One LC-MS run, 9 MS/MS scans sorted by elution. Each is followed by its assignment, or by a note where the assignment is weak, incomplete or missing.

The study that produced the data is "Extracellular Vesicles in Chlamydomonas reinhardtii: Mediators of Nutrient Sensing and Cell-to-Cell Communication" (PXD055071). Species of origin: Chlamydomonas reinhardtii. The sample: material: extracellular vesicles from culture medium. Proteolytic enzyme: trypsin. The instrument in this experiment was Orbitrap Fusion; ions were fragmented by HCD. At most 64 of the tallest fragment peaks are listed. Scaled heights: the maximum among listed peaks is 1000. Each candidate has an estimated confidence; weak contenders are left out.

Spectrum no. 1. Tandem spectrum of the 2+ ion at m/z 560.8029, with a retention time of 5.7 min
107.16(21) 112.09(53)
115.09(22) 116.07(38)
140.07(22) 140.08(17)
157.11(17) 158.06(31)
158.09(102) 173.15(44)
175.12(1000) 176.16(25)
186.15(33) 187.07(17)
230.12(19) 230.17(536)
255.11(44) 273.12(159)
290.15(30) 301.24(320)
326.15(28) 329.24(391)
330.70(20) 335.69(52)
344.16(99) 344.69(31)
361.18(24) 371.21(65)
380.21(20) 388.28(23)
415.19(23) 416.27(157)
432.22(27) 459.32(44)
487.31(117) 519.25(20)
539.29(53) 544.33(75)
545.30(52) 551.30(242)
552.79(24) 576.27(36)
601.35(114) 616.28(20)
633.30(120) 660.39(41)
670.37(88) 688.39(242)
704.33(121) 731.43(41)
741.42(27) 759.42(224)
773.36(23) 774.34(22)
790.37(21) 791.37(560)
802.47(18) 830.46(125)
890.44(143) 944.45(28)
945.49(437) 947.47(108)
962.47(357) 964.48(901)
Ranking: {"[TMT6plex]-VSAGGSAADR at M+1": 0.99}
Peak assignments:
- 112.09: imm R-NH3
- 157.11: y1-H2O
- 158.09: y1-NH3
- 175.12: y1
- 187.07: int AD
- 230.17: tag ion
- 273.12: y2-NH3
- 290.15: y2
- 301.24: a1
- 329.24: b1
- 344.16: y3-NH3
- 361.18: y3
- 388.28: a2
- 415.19: y4-NH3
- 416.27: b2
- 432.22: y4
- 459.32: a3
- 487.31: b3
- 519.25: y5
- 544.33: b4
- 551.30: precursor-H2O++
- 576.27: y6
- 601.35: b5
- 616.28: y7-NH3
- 633.30: y7
- 660.39: a6
- 670.37: b6-H2O
- 688.39: b6
- 704.33: y8
- 731.43: a7
- 741.42: b7-H2O
- 759.42: b7
- 773.36: y9-H2O
- 774.34: y9-NH3
- 791.37: y9
- 802.47: a8
- 830.46: b8
- 945.49: b9

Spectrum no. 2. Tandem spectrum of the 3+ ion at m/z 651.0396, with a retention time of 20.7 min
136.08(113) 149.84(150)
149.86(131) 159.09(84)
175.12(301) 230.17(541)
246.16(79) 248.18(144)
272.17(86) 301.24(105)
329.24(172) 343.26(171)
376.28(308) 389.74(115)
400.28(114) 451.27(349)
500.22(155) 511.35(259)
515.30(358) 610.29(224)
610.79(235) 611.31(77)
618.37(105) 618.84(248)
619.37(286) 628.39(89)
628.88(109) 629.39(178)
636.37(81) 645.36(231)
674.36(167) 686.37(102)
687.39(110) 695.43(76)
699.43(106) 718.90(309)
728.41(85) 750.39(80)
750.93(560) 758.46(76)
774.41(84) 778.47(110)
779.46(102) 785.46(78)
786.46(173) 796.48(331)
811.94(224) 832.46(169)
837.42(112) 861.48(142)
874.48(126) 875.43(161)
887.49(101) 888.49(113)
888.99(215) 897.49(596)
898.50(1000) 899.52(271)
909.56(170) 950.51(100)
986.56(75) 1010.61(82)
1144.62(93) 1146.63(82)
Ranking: {"[TMT6plex]-VADLANTNK[TMT6plex]DYLR": 0.99}
Peak assignments:
- 136.08: imm Y
- 175.12: y1
- 230.17: tag ion
- 301.24: a1
- 329.24: b1
- 400.28: b2
- 451.27: y3
- 515.30: b3
- 628.39: b4
- 645.36: precursor-NH3+++
- 699.43: b5
- 718.90: y10++
- 750.93: b10++
- 811.94: y12++
- 832.46: b11++
- 888.99: b12++
- 897.49: b7-NH3

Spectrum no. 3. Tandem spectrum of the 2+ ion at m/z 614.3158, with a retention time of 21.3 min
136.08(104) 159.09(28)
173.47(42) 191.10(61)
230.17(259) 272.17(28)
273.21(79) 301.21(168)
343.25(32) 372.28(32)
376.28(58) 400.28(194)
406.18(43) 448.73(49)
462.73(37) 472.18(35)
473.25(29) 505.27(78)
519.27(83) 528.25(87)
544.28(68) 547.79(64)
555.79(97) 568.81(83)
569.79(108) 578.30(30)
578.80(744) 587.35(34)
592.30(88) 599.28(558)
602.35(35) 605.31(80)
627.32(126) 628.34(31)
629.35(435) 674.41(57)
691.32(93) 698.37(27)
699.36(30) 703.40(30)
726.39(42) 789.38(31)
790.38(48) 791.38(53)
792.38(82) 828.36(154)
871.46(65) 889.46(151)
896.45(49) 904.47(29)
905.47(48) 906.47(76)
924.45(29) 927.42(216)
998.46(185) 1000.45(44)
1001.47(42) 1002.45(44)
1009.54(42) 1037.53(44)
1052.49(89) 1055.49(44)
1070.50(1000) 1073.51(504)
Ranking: unidentified

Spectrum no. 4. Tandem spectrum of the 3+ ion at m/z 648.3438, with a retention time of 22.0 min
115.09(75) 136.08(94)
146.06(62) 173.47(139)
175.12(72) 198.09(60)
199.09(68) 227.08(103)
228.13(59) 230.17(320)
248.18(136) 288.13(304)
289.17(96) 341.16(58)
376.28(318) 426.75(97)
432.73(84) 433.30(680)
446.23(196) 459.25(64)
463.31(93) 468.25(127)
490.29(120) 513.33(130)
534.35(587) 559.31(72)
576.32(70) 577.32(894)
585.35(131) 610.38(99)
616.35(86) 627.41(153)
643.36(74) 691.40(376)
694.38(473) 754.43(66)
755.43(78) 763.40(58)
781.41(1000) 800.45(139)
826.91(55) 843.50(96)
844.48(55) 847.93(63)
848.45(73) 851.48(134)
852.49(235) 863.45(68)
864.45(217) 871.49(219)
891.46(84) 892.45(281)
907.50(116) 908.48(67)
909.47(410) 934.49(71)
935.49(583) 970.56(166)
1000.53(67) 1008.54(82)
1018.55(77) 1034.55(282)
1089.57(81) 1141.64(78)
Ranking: {"[TMT6plex]-M[Oxidation]LSPW[Trp->Kynurenin]AVQSC[Carbamidomethyl]TGK[TMT6plex]": 0.90}
Peak assignments:
- 228.13: int VQ
- 230.17: tag ion
- 288.13: int PW[Trp->Kynurenin]
- 376.28: y1
- 433.30: y2
- 446.23: y6-H2O++
- 490.29: b2
- 513.33: b3-CH4SO
- 534.35: y3
- 559.31: b3-H2O
- 577.32: b3
- 610.38: b4-CH4SO
- 694.38: y4
- 763.40: y5-H2O
- 781.41: y5
- 800.45: b5-CH4SO
- 864.45: b5
- 871.49: b6-CH4SO
- 891.46: y6-H2O
- 892.45: y6-NH3
- 907.50: a6
- 909.47: y6
- 935.49: b6
- 970.56: b7-CH4SO
- 1008.54: y7
- 1034.55: b7

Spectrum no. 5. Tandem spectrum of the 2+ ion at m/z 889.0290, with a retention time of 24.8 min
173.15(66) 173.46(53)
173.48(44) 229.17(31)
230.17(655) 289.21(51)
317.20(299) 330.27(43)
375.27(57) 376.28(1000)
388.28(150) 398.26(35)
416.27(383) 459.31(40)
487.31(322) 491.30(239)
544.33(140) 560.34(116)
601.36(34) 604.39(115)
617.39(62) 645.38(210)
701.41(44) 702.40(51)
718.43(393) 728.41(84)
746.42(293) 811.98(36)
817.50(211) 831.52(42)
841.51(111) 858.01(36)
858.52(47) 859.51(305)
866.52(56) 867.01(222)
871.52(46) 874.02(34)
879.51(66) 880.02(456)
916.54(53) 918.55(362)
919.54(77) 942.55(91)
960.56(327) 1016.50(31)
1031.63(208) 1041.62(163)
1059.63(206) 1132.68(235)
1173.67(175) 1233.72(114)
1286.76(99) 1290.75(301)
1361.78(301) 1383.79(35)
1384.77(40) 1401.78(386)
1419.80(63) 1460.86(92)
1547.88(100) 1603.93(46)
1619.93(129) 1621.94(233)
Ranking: {"[TMT6plex]-SVAGTTLTVNLDK[TMT6plex]": 0.99}
Peak assignments:
- 230.17: tag ion
- 289.21: a1
- 317.20: b1
- 376.28: y1
- 388.28: a2
- 398.26: b2-H2O
- 416.27: b2
- 459.31: a3
- 487.31: b3
- 491.30: y2
- 544.33: b4
- 604.39: y3
- 617.39: a5
- 645.38: b5
- 718.43: y4
- 728.41: b6-H2O
- 746.42: b6
- 817.50: y5
- 831.52: a7
- 859.51: b7
- 880.02: precursor-H2O++
- 918.55: y6
- 942.55: b8-H2O
- 960.56: b8
- 1031.63: y7
- 1041.62: b9-H2O
- 1059.63: b9
- 1132.68: y8
- 1173.67: b10
- 1233.72: y9
- 1286.76: b11
- 1290.75: y10
- 1361.78: y11
- 1401.78: b12
- 1460.86: y12

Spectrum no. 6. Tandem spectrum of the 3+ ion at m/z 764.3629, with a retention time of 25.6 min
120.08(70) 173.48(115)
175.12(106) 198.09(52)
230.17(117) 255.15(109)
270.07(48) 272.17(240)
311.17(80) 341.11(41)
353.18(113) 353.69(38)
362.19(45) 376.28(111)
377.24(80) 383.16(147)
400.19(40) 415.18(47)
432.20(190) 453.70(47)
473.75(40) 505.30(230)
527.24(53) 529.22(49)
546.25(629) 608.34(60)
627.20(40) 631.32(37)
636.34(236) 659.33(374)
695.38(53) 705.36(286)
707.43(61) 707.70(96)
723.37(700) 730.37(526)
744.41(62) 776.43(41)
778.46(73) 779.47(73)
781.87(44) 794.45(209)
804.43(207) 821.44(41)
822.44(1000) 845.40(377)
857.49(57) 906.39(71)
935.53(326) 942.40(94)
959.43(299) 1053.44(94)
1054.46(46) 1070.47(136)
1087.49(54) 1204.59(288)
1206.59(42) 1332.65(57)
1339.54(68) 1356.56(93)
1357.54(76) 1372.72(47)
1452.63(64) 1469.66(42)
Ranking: {"[TMT6plex]-FQMSVIN[Ammonia-loss]GDQNDAINC[Carbamidomethyl]PR": 0.70, "something unlisted": 0.30}
Peak assignments:
- 120.08: imm F
- 175.12: y1
- 230.17: tag ion
- 255.15: y2-NH3
- 270.07: int N[Ammonia-loss]GD
- 272.17: y2
- 377.24: b1
- 383.16: int IN[Ammonia-loss]GD
- 415.18: y3-NH3
- 432.20: y3
- 505.30: b2
- 529.22: y4-NH3
- 546.25: y4
- 608.34: a3
- 636.34: b3
- 659.33: y5
- 695.38: a4
- 705.36: b4-H2O
- 723.37: b4
- 730.37: y6
- 794.45: a5
- 804.43: b5-H2O
- 822.44: b5
- 845.40: y7
- 935.53: b6
- 942.40: y8-NH3
- 959.43: y8
- 1070.47: y9-NH3
- 1087.49: y9
- 1204.59: b9
- 1332.65: b10
- 1339.54: y12-NH3
- 1356.56: y12
- 1452.63: y13-NH3
- 1469.66: y13

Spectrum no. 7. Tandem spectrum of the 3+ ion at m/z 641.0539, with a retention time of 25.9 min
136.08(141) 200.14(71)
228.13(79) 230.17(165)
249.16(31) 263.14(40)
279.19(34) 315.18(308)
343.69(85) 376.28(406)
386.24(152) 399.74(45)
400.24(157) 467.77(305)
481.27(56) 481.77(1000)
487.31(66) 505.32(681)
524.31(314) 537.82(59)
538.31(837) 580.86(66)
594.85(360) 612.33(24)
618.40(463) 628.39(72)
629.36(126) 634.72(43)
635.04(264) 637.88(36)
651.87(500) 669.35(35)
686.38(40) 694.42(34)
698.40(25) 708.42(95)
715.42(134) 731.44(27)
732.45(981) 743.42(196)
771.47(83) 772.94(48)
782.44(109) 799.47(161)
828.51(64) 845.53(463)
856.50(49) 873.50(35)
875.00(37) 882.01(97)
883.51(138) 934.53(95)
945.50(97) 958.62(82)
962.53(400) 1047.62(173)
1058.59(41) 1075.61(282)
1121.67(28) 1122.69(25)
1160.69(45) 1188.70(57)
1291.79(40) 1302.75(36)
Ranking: {"[TMT6plex]-RQDGIYIINLEK[TMT6plex] at M+1": 0.99}
Peak assignments:
- 136.08: imm Y
- 200.14: int IN-CO
- 228.13: int IN
- 230.17: tag ion
- 315.18: b3++
- 343.69: b4++
- 376.28: y1
- 400.24: b5++
- 481.77: b6++
- 487.31: y2-H2O
- 505.32: y2
- 538.31: b7++
- 594.85: b8++
- 612.33: b3-NH3
- 618.40: y3
- 629.36: b3
- 634.72: precursor-H2O+++
- 635.04: precursor-NH3+++
- 651.87: b9++
- 669.35: b4-NH3
- 686.38: b4
- 708.42: b10++
- 715.42: y4-NH3
- 732.45: y4
- 771.47: a5
- 772.94: b11++
- 782.44: b5-NH3
- 799.47: b5
- 828.51: y5-NH3
- 845.53: y5
- 934.53: a6
- 945.50: b6-NH3
- 958.62: y6
- 962.53: b6
- 1047.62: a7
- 1058.59: b7-NH3
- 1075.61: b7
- 1121.67: y7
- 1188.70: b8
- 1291.79: y9
- 1302.75: b9

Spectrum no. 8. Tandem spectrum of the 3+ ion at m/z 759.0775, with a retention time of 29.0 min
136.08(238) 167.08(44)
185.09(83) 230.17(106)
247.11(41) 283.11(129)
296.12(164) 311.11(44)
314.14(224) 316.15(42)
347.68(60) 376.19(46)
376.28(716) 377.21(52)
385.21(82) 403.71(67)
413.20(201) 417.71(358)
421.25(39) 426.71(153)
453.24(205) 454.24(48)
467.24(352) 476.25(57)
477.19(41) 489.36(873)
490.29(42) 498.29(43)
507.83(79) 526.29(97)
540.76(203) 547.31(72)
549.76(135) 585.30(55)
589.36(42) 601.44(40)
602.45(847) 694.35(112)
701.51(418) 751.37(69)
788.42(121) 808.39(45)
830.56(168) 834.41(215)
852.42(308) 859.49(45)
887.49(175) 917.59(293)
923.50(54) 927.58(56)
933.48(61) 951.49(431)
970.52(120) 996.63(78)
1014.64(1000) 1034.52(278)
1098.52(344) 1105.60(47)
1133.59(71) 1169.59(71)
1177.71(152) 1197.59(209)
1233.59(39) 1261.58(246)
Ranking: {"[TMT6plex]-M[Dioxidation]LGMGTVM[Oxidation]YPSEVLIK[TMT6plex]": 0.55, "[TMT6plex]-MLGM[Dioxidation]GTVM[Oxidation]YPSEVLIK[TMT6plex]": 0.30}
Peak assignments, assuming the first:
- 136.08: imm Y
- 167.08: int PS-H2O
- 185.09: int PS
- 230.17: tag ion
- 247.11: int VM[Oxidation]
- 283.11: int M[Oxidation]Y-CO
- 296.12: int PSE-H2O
- 311.11: int M[Oxidation]Y
- 314.14: int PSE
- 316.15: int SEV
- 376.28: y1
- 413.20: int PSEV
- 489.36: y2
- 507.83: y7++
- 526.29: int PSEVL
- 589.36: y8++
- 602.45: y3
- 694.35: b4
- 701.51: y4
- 751.37: b5
- 830.56: y5
- 834.41: b6-H2O
- 852.42: b6
- 917.59: y6
- 923.50: a7
- 933.48: b7-H2O
- 951.49: b7
- 996.63: y7-H2O
- 1014.64: y7
- 1034.52: b8-CH4SO
- 1098.52: b8
- 1177.71: y8
- 1197.59: b9-CH4SO
- 1233.59: a9
- 1261.58: b9

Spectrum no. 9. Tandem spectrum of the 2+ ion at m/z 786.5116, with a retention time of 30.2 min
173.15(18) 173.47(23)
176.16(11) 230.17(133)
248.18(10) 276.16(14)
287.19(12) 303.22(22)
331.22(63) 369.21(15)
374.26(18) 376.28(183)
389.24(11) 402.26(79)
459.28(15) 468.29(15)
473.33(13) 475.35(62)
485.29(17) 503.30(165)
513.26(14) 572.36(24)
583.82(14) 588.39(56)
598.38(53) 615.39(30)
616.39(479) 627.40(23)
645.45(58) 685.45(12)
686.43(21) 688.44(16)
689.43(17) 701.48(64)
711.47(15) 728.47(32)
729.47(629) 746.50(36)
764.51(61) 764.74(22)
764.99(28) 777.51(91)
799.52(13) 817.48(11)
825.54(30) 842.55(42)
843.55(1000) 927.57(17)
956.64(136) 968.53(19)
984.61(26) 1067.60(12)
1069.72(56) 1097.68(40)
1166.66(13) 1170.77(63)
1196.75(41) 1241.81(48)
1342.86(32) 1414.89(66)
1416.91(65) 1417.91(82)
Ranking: {"[TMT6plex]-TATLIPTGLVK[TMT6plex]": 0.99}
Peak assignments:
- 230.17: tag ion
- 303.22: a1
- 331.22: b1
- 369.21: int IPTG
- 374.26: a2
- 376.28: y1
- 402.26: b2
- 468.29: int PTGLV
- 475.35: y2
- 485.29: b3-H2O
- 503.30: b3
- 588.39: a4
- 598.38: b4-H2O
- 616.39: b4
- 645.45: y4
- 701.48: a5
- 711.47: b5-H2O
- 729.47: b5
- 746.50: y5
- 777.51: precursor-H2O++
- 825.54: y6-H2O
- 843.55: y6
- 927.57: b7
- 956.64: y7
- 1069.72: y8
- 1097.68: b9
- 1170.77: y9
- 1196.75: b10
- 1241.81: y10